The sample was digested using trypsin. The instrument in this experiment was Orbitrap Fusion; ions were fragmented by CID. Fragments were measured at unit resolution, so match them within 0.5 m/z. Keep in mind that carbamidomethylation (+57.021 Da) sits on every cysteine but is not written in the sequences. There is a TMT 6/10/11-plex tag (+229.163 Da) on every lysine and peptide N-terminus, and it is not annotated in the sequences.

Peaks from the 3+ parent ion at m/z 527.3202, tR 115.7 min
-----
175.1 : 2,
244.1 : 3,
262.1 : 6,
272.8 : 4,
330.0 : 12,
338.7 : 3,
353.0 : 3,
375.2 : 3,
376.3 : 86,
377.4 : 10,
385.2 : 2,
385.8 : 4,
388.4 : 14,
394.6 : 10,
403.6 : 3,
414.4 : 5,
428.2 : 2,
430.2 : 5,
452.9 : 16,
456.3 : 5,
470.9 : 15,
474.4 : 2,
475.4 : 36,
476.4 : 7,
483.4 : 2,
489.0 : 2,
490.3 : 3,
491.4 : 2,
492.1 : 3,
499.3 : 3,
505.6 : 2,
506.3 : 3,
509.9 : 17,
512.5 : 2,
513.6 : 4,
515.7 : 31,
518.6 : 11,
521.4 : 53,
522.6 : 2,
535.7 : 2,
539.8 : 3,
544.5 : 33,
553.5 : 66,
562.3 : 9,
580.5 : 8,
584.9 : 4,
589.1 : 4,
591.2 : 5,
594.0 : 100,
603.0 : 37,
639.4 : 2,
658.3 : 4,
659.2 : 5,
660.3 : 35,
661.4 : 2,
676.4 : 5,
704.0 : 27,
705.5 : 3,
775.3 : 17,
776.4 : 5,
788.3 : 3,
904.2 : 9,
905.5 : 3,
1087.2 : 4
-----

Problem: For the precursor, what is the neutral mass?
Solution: In daltons, 1578.939, from (m/z − 1.00728) × 3.

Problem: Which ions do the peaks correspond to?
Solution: 376.3 -> y1 +K; 475.4 -> y2 +V; 562.3 -> y3 +S; 591.2 -> b3 +TLF; 775.3 -> b5 +LA; 388.4 -> b5^2+; 904.2 -> b6 +E; 452.9 -> b6^2+; 509.9 -> b7^2+ +N; 553.5 -> b8^2+ +S; 603.0 -> b9^2+ +V; 658.3 -> y4-H2O; 544.5 -> b8-H2O^2+; 594.0 -> b9-H2O^2+; 394.6 -> y5-H2O^2+ or y5-NH3^2+; 521.4 -> precursor-H2O^3+; 377.4 -> y1 13C; 476.4 -> y2 13C; 776.4 -> b5 13C

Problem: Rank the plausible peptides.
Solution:
1) TLFLAENSVK: very high

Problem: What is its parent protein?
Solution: Protein sidekick-2 (SDK2, Q58EX2), residues 1677 to 1686.

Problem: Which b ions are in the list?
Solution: b3, b5, b6, b7, b8 and b9.

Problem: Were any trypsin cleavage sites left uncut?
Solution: Missed cleavages: none.

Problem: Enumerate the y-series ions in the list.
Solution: y1, y2 and y3.